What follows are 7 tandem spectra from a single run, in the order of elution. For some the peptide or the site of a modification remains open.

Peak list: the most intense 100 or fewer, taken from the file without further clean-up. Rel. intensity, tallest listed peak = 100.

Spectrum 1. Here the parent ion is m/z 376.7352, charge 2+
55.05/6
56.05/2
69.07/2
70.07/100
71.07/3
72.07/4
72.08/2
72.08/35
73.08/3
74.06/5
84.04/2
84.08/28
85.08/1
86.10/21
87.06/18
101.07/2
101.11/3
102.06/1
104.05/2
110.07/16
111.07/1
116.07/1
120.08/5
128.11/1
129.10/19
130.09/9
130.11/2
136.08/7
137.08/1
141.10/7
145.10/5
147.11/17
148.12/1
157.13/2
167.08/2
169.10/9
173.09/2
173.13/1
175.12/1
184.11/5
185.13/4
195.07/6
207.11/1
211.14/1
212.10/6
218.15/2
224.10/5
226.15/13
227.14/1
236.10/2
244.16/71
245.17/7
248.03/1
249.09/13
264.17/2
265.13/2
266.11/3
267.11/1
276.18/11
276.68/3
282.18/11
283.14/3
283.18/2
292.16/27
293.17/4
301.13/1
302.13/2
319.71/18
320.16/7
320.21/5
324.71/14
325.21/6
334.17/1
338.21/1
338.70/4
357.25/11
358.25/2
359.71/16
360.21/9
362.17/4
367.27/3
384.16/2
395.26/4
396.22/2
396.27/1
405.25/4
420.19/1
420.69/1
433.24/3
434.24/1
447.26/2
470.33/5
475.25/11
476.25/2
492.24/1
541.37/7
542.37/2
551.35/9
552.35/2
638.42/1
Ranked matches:
* AIPGIGPK - 35%
* PGAGLLPK - 15%
The fragments do not clearly separate these candidates.
Neutral mass: 751.456 Da
Identified fragments for the leading candidate:
- imm. P, 70.07
- imm. P isotope, 71.07
- imm. K-NH3, 84.08
- imm. K-NH3 isotope, 85.08
- imm. L/I, 86.10
- imm. K, 101.11
- y1-H2O, 129.10
- y1-NH3, 130.09
- y1-H2O isotope, 130.11
- y1, 147.11
- y1 isotope, 148.12
- a2, 157.13
- b2, 185.13
- y2-H2O, 226.15
- y2-NH3, 227.14
- y2, 244.16
- y2 isotope, 245.17
- b3-H2O, 264.17
- b3, 282.18
- b3 isotope, 283.18

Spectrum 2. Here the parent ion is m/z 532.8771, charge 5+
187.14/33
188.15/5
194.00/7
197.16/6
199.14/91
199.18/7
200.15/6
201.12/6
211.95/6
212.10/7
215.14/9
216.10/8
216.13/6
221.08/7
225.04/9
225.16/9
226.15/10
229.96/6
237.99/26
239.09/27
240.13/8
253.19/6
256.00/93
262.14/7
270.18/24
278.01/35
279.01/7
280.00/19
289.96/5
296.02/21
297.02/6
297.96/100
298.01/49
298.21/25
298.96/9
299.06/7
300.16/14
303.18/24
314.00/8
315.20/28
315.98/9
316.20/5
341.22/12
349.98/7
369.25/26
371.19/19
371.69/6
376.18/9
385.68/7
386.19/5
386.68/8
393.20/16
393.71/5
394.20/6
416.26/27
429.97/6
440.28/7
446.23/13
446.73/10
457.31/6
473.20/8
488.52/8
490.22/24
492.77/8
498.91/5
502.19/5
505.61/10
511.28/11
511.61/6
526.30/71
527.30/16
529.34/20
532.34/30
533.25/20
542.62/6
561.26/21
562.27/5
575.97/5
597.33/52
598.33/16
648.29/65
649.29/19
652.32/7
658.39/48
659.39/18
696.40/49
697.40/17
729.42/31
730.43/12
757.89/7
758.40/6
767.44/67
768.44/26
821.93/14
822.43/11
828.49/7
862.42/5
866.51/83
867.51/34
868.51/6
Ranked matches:
* KLSKPC[Carbamidomethyl]QNKTEISQVGTISANNDK - 90%
PTMs: carbamidomethylation on C6
Mass error: -4.1 ppm
Cleavages seen: 9 of 23
Species: Nitrospira moscoviensis
Neutral mass: 2659.349 Da
Identified fragments:
- b2-NH3, 225.16
- y2, 262.14
- y3, 376.18
- b4-NH3, 440.28
- b4, 457.31
- y4-NH3, 473.20
- y4, 490.22
- b13^3, 505.61
- y5, 561.26
- y6, 648.29
- y6 isotope, 649.29
- b13^2, 757.89
- b13^2 isotope, 758.40
- b14^2, 821.93
- b14^2 isotope, 822.43
- y8, 862.42

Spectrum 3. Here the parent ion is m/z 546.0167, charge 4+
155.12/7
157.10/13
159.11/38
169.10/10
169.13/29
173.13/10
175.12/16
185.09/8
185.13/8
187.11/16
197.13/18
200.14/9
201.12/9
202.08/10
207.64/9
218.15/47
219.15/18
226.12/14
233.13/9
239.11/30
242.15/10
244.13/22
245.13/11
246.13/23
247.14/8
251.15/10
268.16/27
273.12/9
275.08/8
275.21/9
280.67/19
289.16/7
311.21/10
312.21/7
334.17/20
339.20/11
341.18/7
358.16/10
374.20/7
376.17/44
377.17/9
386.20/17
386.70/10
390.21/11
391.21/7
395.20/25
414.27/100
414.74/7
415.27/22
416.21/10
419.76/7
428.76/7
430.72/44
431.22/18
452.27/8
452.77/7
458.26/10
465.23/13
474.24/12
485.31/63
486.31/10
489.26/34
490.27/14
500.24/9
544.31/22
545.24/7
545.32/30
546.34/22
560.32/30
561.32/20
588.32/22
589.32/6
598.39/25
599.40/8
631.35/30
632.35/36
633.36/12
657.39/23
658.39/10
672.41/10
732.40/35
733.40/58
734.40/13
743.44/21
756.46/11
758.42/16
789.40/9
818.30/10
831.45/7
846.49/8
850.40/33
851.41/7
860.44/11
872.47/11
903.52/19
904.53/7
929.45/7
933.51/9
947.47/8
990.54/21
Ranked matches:
* THHIVSNASC[Carbamidomethyl]TTNC[Carbamidomethyl]LAPVAK - 99%
PTMs: carbamidomethylation on C10 and carbamidomethylation on C14
Mass error: -4.1 ppm
Cleavages seen: 14 of 19
Species: Nitrospira moscoviensis
Neutral mass: 2180.038 Da
Identified fragments:
- y3^2, 159.11
- y2-H2O, 200.14
- y2-NH3, 201.12
- y4^2, 207.64
- y2, 218.15
- b2, 239.11
- internal-APV, 268.16
- internal-SNA, 273.12
- internal-APVA, 339.20
- b3-H2O, 358.16
- b3, 376.17
- b3 isotope, 377.17
- b7-H2O^2, 386.20
- b7-H2O^2 isotope, 386.70
- b7^2, 395.20
- y4, 414.27
- y4 isotope, 415.27
- b8^2, 430.72
- b8^2 isotope, 431.22
- b9-H2O^2, 465.23
- b9^2, 474.24
- y5, 485.31
- y5 isotope, 486.31
- b4, 489.26
- b5, 588.32
- b5 isotope, 589.32
- y6, 598.39
- y6 isotope, 599.40
- y7, 758.42
- b7, 789.40
- b8, 860.44
- y8, 872.47
- b9-H2O, 929.45
- b9, 947.47
Apparently also in the isolation window: VGSLTAAVTNR [z=2] - b2 157.10, y1 175.12, b3 244.13, y3 390.21, b5 458.26, y5 560.32, y6 631.35, y7 732.40

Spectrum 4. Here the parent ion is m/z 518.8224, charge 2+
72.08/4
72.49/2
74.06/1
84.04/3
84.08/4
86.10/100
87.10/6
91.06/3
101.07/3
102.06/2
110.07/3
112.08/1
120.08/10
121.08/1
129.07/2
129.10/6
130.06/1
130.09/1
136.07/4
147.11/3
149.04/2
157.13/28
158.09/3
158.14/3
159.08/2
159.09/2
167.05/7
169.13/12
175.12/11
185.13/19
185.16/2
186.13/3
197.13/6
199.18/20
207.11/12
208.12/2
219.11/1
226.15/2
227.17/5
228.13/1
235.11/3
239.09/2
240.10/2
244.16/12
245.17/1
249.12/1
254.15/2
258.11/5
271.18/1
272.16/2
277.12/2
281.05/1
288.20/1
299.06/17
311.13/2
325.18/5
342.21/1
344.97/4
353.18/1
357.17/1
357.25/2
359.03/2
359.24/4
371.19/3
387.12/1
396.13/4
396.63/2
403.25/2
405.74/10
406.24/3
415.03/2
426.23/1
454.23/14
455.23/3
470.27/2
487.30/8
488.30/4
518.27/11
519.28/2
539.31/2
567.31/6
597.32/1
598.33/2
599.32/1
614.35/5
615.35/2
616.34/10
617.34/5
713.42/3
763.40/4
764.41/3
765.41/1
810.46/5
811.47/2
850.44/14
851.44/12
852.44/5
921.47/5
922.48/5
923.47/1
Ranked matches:
* ILPVQEIPK - 99%
PTMs: none
Mass error: -2.5 ppm
Cleavages seen: 6 of 8
Species: Nitrospira moscoviensis
Neutral mass: 1035.630 Da
Identified fragments:
- imm. V, 72.08
- imm. E-H2O, 84.04
- imm. K-NH3, 84.08
- imm. L/I, 86.10
- imm. L/I isotope, 87.10
- imm. Q, 101.07
- imm. E, 102.06
- y1-H2O, 129.10
- y1-NH3, 130.09
- y1, 147.11
- a2, 199.18
- y2-H2O, 226.15
- b2, 227.17
- y2, 244.16
- y2 isotope, 245.17
- internal-PVQ, 325.18
- internal-QEI-H2O, 353.18
- internal-VQE, 357.17
- y3, 357.25
- internal-QEI, 371.19
- y7^2, 405.74
- y7^2 isotope, 406.24
- internal-PVQE, 454.23
- internal-PVQE isotope, 455.23
- internal-PVQEI, 567.31
- y5-NH3, 597.32
- y5, 614.35
- y5 isotope, 615.35
- y6, 713.42
- y7, 810.46
- y7 isotope, 811.47
Apparently also in the isolation window: LASFEQALR [z=2] - y1 175.12, b2 185.13, b3 272.16, y2 288.20, y3 359.24, y4 487.30, y5 616.34, y6 763.40, y7 850.44, y8 921.47

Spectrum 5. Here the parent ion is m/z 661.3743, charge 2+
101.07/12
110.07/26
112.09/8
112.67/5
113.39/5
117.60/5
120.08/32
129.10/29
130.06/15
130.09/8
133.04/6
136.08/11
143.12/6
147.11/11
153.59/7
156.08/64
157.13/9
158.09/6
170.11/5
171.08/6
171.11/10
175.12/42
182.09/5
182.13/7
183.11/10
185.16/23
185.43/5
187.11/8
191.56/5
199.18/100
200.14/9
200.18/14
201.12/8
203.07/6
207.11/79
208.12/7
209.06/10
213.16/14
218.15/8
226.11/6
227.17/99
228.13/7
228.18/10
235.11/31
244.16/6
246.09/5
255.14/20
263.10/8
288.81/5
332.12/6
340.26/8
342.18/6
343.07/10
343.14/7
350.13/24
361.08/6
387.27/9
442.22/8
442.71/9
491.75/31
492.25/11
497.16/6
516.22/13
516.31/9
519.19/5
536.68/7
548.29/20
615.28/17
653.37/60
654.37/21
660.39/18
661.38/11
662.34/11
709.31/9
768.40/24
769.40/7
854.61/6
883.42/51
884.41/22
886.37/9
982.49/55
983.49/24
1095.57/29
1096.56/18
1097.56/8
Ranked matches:
* LLIVDDHELVR - 99%
PTMs: none
Mass error: -4.6 ppm
Cleavages seen: 8 of 10
Species: Nitrospira moscoviensis
Neutral mass: 1320.734 Da
Identified fragments:
- imm. H, 110.07
- imm. R-NH3, 112.09
- y1-NH3, 158.09
- y1, 175.12
- internal-IV-CO, 185.16
- a2, 199.18
- a2 isotope, 200.18
- internal-IV, 213.16
- b2, 227.17
- b2 isotope, 228.18
- b3, 340.26
- y3, 387.27
- y7^2, 442.22
- y7^2 isotope, 442.71
- y8^2, 491.75
- y8^2 isotope, 492.25
- internal-DDHE, 497.16
- y4, 516.31
- y9^2, 548.29
- y5, 653.37
- y5 isotope, 654.37
- y6, 768.40
- y6 isotope, 769.40
- y7, 883.42
- y8, 982.49
- y8 isotope, 983.49
- y9, 1095.57

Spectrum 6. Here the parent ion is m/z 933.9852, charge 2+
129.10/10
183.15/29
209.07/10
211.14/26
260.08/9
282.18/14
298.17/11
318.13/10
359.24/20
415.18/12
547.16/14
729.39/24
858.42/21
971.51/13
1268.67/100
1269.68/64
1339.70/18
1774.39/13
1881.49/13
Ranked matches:
* TTDPIAPSLIEASPDLAR - 90%
PTMs: none
Mass error: -9.4 ppm
Cleavages seen: 8 of 17
Species: Nitrospira moscoviensis
Neutral mass: 1865.956 Da
Identified fragments:
- internal-PI-CO, 183.15
- internal-PI, 211.14
- internal-PIA, 282.18
- internal-PSL, 298.17
- b3, 318.13
- y3, 359.24
- b4, 415.18
- y7, 729.39
- y8, 858.42
- y9, 971.51
- y12, 1268.67
- y13, 1339.70

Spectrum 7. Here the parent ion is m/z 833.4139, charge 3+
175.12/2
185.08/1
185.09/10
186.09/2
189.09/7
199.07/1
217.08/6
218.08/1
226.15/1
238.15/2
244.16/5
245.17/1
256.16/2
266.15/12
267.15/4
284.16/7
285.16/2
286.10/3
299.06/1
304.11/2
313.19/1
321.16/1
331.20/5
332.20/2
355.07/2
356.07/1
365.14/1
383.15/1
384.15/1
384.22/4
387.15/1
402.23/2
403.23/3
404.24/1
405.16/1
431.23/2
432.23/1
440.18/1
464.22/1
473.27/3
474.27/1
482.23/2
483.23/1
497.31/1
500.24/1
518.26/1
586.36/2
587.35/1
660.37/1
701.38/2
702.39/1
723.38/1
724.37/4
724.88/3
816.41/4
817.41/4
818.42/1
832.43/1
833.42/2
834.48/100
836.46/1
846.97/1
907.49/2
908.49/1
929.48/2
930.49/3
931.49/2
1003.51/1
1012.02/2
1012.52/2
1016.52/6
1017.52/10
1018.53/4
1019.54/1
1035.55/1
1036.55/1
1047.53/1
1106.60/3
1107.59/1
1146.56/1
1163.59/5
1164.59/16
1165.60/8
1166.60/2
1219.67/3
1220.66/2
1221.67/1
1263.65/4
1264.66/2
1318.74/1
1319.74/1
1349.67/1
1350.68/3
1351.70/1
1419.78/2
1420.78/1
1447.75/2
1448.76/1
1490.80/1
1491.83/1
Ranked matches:
* TSDTAGDGTTTATVLAQAIYREGAK - 99%
PTMs: none
Mass error: -3.9 ppm
Cleavages seen: 14 of 24
Species: Nitrospira moscoviensis
Neutral mass: 2497.220 Da
Identified fragments:
- b2, 189.09
- b3-H2O, 286.10
- b3, 304.11
- b4-H2O, 387.15
- b4, 405.16
- y13-H2O^2, 701.38
- y6, 723.38
- y7, 836.46
- y16^2, 846.97
- y8, 907.49
- y8 isotope, 908.49
- y20-NH3^2, 1003.51
- y20^2, 1012.02
- y20^2 isotope, 1012.52
- y9, 1035.55
- y9 isotope, 1036.55
- y21^2, 1047.53
- y10, 1106.60
- y23-H2O^2, 1146.56
- y11, 1219.67
- y12, 1318.74
- y12 isotope, 1319.74
- y13, 1419.78
- y13 isotope, 1420.78
- y14, 1490.80
Apparently also in the isolation window: SEPSVFSIDDLAASPK [z=2] - b2 217.08, y2 244.16, y3 331.20, y4 402.23, y5 473.27, y6 586.36, y8 816.41, y9 929.48, y10 1016.52, y11 1163.59

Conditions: The biological source of the sample is Nitrospira moscoviensis. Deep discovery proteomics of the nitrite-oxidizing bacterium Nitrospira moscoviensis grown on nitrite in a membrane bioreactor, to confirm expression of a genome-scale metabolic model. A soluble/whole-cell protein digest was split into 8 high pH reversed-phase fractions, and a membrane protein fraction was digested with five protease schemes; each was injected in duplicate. Conditions of this sample: run type: fraction series; strain: M-1; genome: NZ_CP011801.1; material: cells; medium: NOB mineral salts medium with nitrite; setting: membrane bioreactor, steady state; extract: soluble protein fraction, high pH reversed-phase fractionated; fraction: high pH fraction 4. Proteins were subjected to digestion with trypsin. Instrument: Q Exactive.